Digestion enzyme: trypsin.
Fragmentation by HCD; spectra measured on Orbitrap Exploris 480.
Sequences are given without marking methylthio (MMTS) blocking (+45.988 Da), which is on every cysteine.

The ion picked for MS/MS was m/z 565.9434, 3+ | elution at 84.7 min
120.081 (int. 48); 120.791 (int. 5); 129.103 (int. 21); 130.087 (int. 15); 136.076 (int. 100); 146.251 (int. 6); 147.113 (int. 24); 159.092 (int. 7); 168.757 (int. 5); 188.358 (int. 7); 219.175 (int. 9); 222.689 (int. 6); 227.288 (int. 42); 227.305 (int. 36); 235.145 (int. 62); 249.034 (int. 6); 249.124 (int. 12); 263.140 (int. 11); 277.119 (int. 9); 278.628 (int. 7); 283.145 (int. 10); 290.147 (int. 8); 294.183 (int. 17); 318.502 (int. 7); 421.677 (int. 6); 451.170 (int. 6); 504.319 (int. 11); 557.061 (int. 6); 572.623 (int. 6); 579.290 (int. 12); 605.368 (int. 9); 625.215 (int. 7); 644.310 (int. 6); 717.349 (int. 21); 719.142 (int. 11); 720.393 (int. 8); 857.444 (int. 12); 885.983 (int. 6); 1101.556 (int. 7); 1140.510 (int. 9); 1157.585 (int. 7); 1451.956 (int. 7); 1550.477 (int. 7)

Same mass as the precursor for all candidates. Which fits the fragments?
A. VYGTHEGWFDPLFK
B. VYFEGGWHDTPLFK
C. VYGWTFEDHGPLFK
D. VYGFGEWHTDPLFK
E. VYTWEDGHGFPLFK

Chosen: B (VYFEGGWHDTPLFK). How many b and y ions does each candidate match? 5 for A, 10 for B, 5 for C, 7 for D and 5 for E.

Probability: 99%
Identified fragments:
- immonium F, 120.081
- y1-H2O, 129.103
- y1-NH3, 130.087
- immonium Y, 136.076
- y1, 147.113
- immonium W, 159.092
- a2, 235.145
- int. FE-CO, 249.124
- b2, 263.140
- int. FE, 277.119
- y2, 294.183
- y4, 504.319
- y10^2+, 579.290
- y5, 605.368
- y12^2+, 717.349
- y6, 720.393
- y7, 857.444
- y10, 1157.585